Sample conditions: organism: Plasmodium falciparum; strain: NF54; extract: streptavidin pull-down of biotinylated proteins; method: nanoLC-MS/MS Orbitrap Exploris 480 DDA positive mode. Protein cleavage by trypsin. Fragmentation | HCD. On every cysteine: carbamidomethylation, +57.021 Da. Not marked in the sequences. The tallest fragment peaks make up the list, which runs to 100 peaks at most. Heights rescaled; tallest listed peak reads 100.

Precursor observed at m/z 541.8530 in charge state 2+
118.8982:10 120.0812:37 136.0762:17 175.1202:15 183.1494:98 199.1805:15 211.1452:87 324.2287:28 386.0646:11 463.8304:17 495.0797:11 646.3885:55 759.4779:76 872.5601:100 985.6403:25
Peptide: PLLLSVLTAR (prob. 55%); PILILKETR (prob. 40%)
Labelled peaks for the first candidate: 175.1202 (y1), 183.1494 (a2), 211.1452 (b2), 324.2287 (b3), 646.3885 (y6), 759.4779 (y7), 872.5601 (y8), 985.6403 (y9)